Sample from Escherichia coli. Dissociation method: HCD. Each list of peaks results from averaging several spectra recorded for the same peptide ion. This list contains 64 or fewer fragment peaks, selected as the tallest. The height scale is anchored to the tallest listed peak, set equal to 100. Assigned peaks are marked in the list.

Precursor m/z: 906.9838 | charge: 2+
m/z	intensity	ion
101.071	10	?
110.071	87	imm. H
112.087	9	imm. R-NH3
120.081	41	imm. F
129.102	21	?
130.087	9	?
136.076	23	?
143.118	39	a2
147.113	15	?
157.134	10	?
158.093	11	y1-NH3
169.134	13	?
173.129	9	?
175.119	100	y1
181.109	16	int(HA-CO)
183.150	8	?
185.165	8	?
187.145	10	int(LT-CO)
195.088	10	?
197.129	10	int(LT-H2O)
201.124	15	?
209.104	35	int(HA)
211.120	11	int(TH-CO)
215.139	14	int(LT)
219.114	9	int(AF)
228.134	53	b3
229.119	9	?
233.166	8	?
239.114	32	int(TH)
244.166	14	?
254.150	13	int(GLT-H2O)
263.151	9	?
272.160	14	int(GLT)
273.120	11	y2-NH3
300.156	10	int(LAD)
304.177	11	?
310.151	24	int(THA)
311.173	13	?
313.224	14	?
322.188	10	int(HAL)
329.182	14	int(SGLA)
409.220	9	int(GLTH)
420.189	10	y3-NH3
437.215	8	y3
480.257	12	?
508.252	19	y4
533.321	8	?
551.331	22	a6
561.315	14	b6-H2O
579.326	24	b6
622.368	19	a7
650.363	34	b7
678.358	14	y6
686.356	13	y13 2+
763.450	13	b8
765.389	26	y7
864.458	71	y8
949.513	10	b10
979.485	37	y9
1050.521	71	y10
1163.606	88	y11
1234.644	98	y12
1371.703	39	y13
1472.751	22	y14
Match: GIGLTHALADVSGLAFDR
Confidence: 0.99
PTMs: none; Formula: C80H129N23O25; Monoisotopic mass: 1811.9530 Da; Intensity explained: 83%; Cleavages seen: 13 of 17; Protein's organism: Escherichia coli